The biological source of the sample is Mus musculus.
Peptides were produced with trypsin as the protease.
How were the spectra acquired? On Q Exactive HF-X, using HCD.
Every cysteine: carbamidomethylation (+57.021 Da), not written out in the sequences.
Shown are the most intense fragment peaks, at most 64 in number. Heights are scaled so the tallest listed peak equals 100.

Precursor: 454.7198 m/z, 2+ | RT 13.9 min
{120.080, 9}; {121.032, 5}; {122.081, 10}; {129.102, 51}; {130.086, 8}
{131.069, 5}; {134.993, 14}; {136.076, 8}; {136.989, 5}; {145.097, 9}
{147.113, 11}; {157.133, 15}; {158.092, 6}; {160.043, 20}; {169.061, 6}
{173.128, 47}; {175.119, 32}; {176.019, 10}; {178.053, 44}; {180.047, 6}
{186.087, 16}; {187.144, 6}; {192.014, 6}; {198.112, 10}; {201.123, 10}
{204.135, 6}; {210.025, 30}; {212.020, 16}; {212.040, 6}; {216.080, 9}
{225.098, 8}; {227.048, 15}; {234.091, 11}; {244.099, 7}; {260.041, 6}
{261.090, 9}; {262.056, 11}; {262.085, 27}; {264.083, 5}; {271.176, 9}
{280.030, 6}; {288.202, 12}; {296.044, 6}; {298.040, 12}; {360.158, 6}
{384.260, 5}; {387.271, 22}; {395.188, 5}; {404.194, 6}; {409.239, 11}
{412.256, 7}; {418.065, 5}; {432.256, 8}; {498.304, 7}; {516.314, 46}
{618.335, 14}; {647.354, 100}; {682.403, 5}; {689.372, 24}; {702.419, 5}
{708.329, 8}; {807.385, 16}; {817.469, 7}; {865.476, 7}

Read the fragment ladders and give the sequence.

The precursor, m/z 454.7198 with charge state 2+, has neutral mass 907.425 Da.

y ladder as read from the C-terminus, with water plus a proton (19.018) as the base:
y1 175.119: +156.101 = R
y2 288.202: +113.083 = L/I
y3 387.271: +99.069 = V
y4 516.314: +129.043 = E
y5 647.354: +131.040 = M
y6 807.385: +160.031 = C(+57.02)
Subtract the last y ion from the whole peptide (MH+): 101.05 = T

With a calculated mass of 907.426 Da, TCMEVLR is the matched peptide. The ladders do not distinguish L from I.

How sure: very high
Identified fragments: y1-NH3 at 158.09; y1 at 175.12; a2 at 234.09; b2 at 262.09; y2-NH3 at 271.18; y2 at 288.20; int(MEV) at 360.16; y3 at 387.27; y6-H2O^2+ at 395.19; y6^2+ at 404.19; y4-H2O at 498.30; y4 at 516.31; y5 at 647.35; y6 at 807.39